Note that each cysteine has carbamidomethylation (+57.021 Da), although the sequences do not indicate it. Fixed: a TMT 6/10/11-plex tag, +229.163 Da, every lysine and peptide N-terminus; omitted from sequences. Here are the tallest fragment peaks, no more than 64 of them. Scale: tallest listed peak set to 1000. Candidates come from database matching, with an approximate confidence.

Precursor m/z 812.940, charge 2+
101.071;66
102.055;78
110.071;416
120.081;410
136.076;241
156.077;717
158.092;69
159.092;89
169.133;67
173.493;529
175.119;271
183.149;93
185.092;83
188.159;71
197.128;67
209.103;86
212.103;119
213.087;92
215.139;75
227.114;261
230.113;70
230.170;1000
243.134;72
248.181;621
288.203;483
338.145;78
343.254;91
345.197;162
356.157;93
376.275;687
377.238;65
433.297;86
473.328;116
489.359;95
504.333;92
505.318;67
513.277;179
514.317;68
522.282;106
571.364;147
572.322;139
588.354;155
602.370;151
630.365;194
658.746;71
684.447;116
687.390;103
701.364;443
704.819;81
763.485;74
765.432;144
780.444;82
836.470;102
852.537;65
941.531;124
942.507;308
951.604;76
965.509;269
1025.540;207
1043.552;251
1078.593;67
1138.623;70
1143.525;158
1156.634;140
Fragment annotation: {"y1+": 156.077, "y2+": 227.114, "y3+": 356.157, "b1+": 345.197, "b3+": 572.322, "b4+": 701.364, "b6+": 942.507, "b7+": 1043.552, "b8+": 1156.634, "y2-H2O+": 209.103, "y3-H2O+": 338.145, "b7-H2O+": 1025.540, "b8-H2O+": 1138.623, "immonium Q": 101.071, "immonium E": 102.055, "immonium H": 110.071, "cleaved tag": 230.170}
Best candidate: DLNELQTLIEAH, confident
Chemical formula: C68[13C]4H118N17[15N]O24
Theoretical neutral mass: 1623.8671 Da
Bonds covered: 9 of 11
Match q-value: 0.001
Species: Sus scrofa
Neutral mass: 1623.865 Da
Specificity: one end was not made by the enzyme

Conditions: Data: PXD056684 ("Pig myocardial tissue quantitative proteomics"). The sample originates from Sus scrofa domesticus. Sample conditions: strain: Large White; material: myocardial tissue. The digest was prepared with trypsin. Spectra from Orbitrap Fusion, fragmentation method HCD.